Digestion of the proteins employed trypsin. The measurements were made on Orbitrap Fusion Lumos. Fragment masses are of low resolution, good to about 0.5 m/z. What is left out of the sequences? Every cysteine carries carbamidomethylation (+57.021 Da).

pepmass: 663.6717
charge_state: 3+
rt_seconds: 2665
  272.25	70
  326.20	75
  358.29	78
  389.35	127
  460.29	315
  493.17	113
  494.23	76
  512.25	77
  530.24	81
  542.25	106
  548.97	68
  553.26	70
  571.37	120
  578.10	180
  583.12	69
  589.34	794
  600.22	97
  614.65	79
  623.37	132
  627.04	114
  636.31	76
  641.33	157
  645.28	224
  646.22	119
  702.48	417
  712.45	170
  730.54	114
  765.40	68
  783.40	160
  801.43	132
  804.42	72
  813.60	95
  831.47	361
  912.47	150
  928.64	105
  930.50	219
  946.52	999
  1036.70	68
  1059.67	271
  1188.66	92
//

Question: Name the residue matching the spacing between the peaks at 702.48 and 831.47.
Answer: The difference is 128.99, which corresponds to glutamate (E), residue mass 129.04.

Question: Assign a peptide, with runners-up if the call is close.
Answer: ETLESVAAEIDEIEATIR (confidence 99%)

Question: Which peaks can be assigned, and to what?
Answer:
mz,ion
326.20,b3-H2O
389.35,y3
460.29,y4
530.24,y9 2+
542.25,b5-H2O
571.37,y5-H2O
589.34,y5
641.33,b6-H2O
702.48,y6
712.45,b7-H2O
730.54,b7
765.40,b14 2+
783.40,b8-H2O
801.43,b8
831.47,y7
912.47,b9-H2O
930.50,b9 or y17 2+
946.52,y8
1059.67,y9
1188.66,y10

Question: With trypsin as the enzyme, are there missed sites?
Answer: None.